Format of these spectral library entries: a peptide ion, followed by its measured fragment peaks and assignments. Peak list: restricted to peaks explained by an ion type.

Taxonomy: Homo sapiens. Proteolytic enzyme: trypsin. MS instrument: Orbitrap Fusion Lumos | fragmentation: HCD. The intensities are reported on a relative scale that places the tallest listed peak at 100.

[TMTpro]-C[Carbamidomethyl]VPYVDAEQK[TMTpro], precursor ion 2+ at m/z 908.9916
261.124 5 int PY
305.214 20 tag ion
437.251 14 a1
451.320 29 y1
465.245 78 b1
536.319 37 a2
562.353 7 y2-NH3
564.314 89 b2
579.379 22 y2
627.338 5 y8++
675.296 5 int PYVDAE
708.421 10 y3
779.458 39 y4
796.435 6 a4
824.431 18 b4
894.485 36 y5
899.986 6 p-H2O++
900.486 8 p-NH3++
923.499 19 b5
993.554 13 y6
1038.524 32 b6
1109.557 12 b7
1156.616 6 y7
1235.654 7 y8-H2O
1238.605 15 b8
1253.670 100 y8
1352.738 21 y9
1366.663 13 b9
Conf.: confident, 99%

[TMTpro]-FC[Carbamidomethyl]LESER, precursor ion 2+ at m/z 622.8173
158.093 15 y1-NH3
175.119 100 y1
287.135 10 y2-NH3
305.215 11 tag ion
374.167 16 y3-NH3
391.194 74 y3
403.165 10 int C[Carbamidomethyl]LE
424.289 10 a1
452.284 29 b1
520.237 9 y4
612.314 46 b2
613.812 12 p-H2O++
633.320 13 y5
697.404 11 a3
725.398 37 b3
793.351 25 y6
826.446 12 a4
854.440 54 b4
923.462 9 b5-H2O
941.473 19 b5
Conf.: confident, 99%

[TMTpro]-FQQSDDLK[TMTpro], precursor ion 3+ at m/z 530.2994
120.081 5 imm. F
203.066 5 int SD
231.061 2 int DD
282.706 2 y2++
305.215 13 tag ion
318.094 8 int SDD
424.289 8 a1
451.321 100 y1
452.284 64 b1
552.347 5 a2
564.405 24 y2
580.342 49 b2
661.421 2 y3-H2O
679.432 18 y3
691.374 3 b3-NH3
708.401 15 b3
776.449 2 y4-H2O
794.459 12 y4
863.480 3 y5-H2O
881.490 9 y5
910.459 3 b5
1008.461 4 b6-NH3
1025.486 19 b6
Conf.: confident, 99%